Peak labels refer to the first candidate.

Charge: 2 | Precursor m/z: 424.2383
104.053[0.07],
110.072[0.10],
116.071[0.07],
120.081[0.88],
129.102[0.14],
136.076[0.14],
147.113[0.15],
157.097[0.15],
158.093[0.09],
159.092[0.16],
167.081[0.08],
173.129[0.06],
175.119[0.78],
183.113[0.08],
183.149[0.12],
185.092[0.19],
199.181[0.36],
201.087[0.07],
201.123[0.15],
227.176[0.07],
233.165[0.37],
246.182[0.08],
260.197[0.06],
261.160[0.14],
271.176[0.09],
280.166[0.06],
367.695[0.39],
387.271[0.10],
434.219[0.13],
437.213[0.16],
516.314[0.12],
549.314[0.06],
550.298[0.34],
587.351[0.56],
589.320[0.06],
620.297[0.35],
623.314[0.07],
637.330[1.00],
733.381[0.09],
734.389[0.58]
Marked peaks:
175.119: y1+ +R
437.213: y3+ +FD
550.298: y4+ +L
637.330: y5+ +S
734.389: y6+ +P
367.695: y6++
158.093: y1-NH3+
280.166: b3-H2O+
183.149: a2+
157.097: internal PS-CO
167.081: internal PS-H2O
173.129: internal SL-CO
183.113: internal SL-H2O
185.092: internal PS
201.123: internal SL
233.165: internal LF-CO
261.160: internal LF
120.081: imm(F)
Proposed peptide: IPSLFDR
Reliability: very strong
PTMs: none | Chemical formula: C39H62N10O11 | Calculated mass: 846.4600 Da | Intensity explained: 65% | Stretches of unproven order: F5-D6

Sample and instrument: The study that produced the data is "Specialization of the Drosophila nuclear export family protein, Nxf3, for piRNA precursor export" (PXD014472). The biological source of the sample is Drosophila melanogaster. Experimental condition: strain: w1118; material: ovary; genotype: wild type (control); time: 3-5 days old; treatment: Nxf3 immunoprecipitation; extract: anti-Nxf3 immunoprecipitate, on-bead trypsin digest. Digestion: trypsin. MS instrument: Q Exactive HF | fragmentation: HCD.